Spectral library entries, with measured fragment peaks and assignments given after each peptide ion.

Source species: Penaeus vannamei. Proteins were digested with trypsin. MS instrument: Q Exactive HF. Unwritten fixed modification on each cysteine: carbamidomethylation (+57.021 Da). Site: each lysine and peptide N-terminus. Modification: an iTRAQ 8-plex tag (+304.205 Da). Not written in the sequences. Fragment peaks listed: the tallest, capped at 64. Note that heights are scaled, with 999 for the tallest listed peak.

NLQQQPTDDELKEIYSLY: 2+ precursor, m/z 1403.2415
110.07	76	?
136.08	104	Y immonium
138.06	56	?
141.09	56	?
143.10	222	?
143.11	97	?
145.10	359	?
145.11	86	?
147.11	58	?
161.11	49	?
163.11	147	?
188.11	127	?
201.18	676	?
203.18	85	?
204.09	66	?
219.19	488	?
253.08	102	?
305.21	186	?
322.24	57	?
346.18	51	?
391.26	55	a1
418.24	52	?
419.25	952	b1
420.25	152	?
451.31	74	?
504.34	258	a2
532.34	522	b2
549.36	75	?
632.40	96	a3
660.40	620	b3
677.43	77	?
760.46	94	a4
788.46	537	b4
805.48	175	?
885.40	59	?
888.52	153	a5
899.49	100	b5-NH3
915.52	58	?
916.52	999	b5
1010.05	170	b12 2+
1014.43	60	?
1060.57	68	?
1066.06	63	b13-NH3 2+
1074.57	390	b13 2+
1103.59	56	?
1114.62	51	b7
1117.13	52	?
1122.60	56	b14-NH3 2+
1131.12	216	b14 2+
1212.65	141	b15 2+
1219.69	76	y7
1229.64	156	b8
1232.63	79	?
1247.16	123	b16-H2O 2+
1256.17	70	b16 2+
1303.69	61	b17-H2O 2+
1344.67	162	b9
1394.73	79	parent-NH3 2+
1395.21	67	?
1473.71	89	b10
1576.84	50	y10
1586.80	109	b11
1603.82	51	?
1889.98	104	y13
Probability: 0.99

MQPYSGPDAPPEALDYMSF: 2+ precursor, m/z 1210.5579
104.05	85	M immonium
133.04	272	?
136.08	388	Y immonium
143.12	86	?
145.10	75	?
161.09	204	?
166.09	254	y1
171.08	125	?
171.11	94	?
189.09	372	?
195.11	129	PP internal
197.13	87	?
201.18	99	?
203.18	93	?
219.08	115	MS internal
219.19	85	?
235.11	71	y2-H2O
237.12	71	?
251.10	99	YS internal
253.08	88	?
253.12	363	y2
267.12	94	?
272.16	103	?
279.10	137	DY internal
292.13	80	?
296.16	81	?
298.14	96	PEA internal
305.21	112	?
322.14	117	?
324.16	349	PPE internal
325.15	197	?
331.11	89	?
354.17	114	?
367.20	78	?
387.03	75	?
392.18	84	LDY internal
395.19	410	APPE internal
436.25	434	b1
451.31	79	?
473.25	101	?
508.28	188	PPEAL internal
526.25	137	PEALD internal
536.32	113	a2
564.31	999	b2
605.29	70	?
620.35	213	?
623.31	921	PPEALD internal
689.30	71	?
733.44	103	?
734.44	121	?
758.38	111	?
786.37	104	?
824.43	192	b4
847.53	97	?
911.46	172	b5
917.40	73	?
961.55	87	?
962.55	277	?
968.49	159	b6
1061.62	91	?
1169.52	223	y10
1180.56	473	b8
1223.60	71	?
1251.60	919	b9
Probability: 0.99

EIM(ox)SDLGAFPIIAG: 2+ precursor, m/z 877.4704
110.07	121	?
136.08	81	?
139.09	57	?
141.09	88	?
143.10	57	?
145.10	84	?
147.08	90	y2
147.11	96	?
149.12	66	?
157.10	82	?
157.13	110	?
158.08	65	?
159.09	156	?
160.09	66	?
163.11	56	?
175.12	106	?
183.15	999	?
185.13	210	?
201.18	218	?
203.18	118	?
211.14	943	?
213.09	95	?
219.19	159	?
221.19	96	?
245.13	101	?
253.08	152	?
260.16	124	y3
305.21	147	whole tag
324.23	310	PII internal
358.21	57	FPI internal
395.26	77	PIIA internal
434.25	399	b1
448.72	112	?
451.32	275	?
470.30	121	y5
505.26	107	?
533.77	476	?
547.33	257	b2
548.37	163	?
569.29	196	?
646.41	82	?
679.36	64	?
694.37	132	b3
749.34	221	?
758.51	77	?
778.43	72	?
781.41	57	b4
805.88	63	?
832.43	123	b5-CH4SO
861.45	96	?
896.43	302	b5
960.54	53	?
978.53	72	?
1002.54	83	?
1009.52	162	b6
1010.54	60	?
1066.53	295	b7
1073.57	127	b8-CH4SO
1109.59	96	?
1136.58	55	?
1137.57	796	b8
1220.63	109	b9-CH4SO
1256.63	78	?
1284.64	585	b9
Probability: 0.99

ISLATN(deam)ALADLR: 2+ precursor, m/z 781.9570
110.07	35	?
136.07	22	?
143.10	103	?
143.11	33	?
145.10	143	?
145.11	31	?
156.11	25	?
158.09	22	y1-NH3
161.11	20	?
163.11	44	?
175.12	163	y1
184.10	18	?
201.12	18	SL internal
201.18	156	?
203.18	20	?
219.19	102	?
229.12	20	DL internal
249.16	15	?
253.08	173	?
271.18	53	y2-NH3
288.20	999	y2
300.15	19	N(deam)AL internal
301.43	15	?
304.23	45	?
305.21	130	?
372.23	17	?
386.20	17	y3-NH3
390.30	78	a1
403.23	24	y3
417.29	29	?
418.29	404	b1
487.32	59	b2-H2O
505.32	95	b2
540.33	18	?
549.33	32	?
587.35	19	y5
590.41	22	a3
600.40	47	b3-H2O
618.41	58	b3
658.39	511	y6
662.42	23	?
689.45	81	b4
727.41	19	?
755.40	30	y7-H2O
772.95	20	parent-H2O 2+
773.41	117	y7
790.49	31	b5
874.46	54	y8
892.42	20	?
905.52	100	b6
945.50	62	y9
976.56	28	b7
1058.59	49	y10
1065.54	21	?
1089.64	16	b8
1145.61	225	y11
1258.70	175	?
1260.68	36	?
1275.70	66	b10
1310.73	19	?
1344.72	37	?
1402.80	25	?
1418.81	17	?
1420.80	44	?
Probability: 0.99